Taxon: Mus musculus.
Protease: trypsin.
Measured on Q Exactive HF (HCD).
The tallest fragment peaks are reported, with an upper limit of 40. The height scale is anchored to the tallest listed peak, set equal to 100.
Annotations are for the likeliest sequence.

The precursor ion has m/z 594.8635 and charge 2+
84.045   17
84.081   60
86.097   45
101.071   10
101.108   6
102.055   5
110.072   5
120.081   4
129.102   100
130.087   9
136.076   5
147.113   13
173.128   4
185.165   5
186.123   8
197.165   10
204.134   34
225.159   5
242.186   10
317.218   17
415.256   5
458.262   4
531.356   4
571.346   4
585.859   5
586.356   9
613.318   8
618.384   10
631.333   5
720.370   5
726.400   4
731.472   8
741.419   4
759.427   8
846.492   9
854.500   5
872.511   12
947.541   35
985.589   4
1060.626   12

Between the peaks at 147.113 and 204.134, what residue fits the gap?
The interval measures 57.021 and matches glycine (G), residue mass 57.021.

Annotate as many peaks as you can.
* 84.081 = imm(K-17)
* 86.097 = imm(L/I)
* 101.108 = a1
* 129.102 = y1-18
* 130.087 = y1-17
* 147.113 = y1
* 186.123 = y2-18
* 204.134 = y2
* 225.159 = b2-17
* 242.186 = b2
* 317.218 = y3
* 415.256 = int(ISTI)
* 458.262 = b4
* 531.356 = y5
* 571.346 = b5
* 585.859 = parent-18^2+
* 586.356 = parent-17^2+
* 618.384 = y6
* 731.472 = y7
* 741.419 = b7-18
* 759.427 = b7
* 846.492 = y8
* 854.500 = b8-18
* 872.511 = b8
* 947.541 = y9
* 985.589 = b9
* 1060.626 = y10

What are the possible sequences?
KLTDISTIIGK (confident)

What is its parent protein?
Titin (Ttn, A2ASS6), residues 8385 to 8395.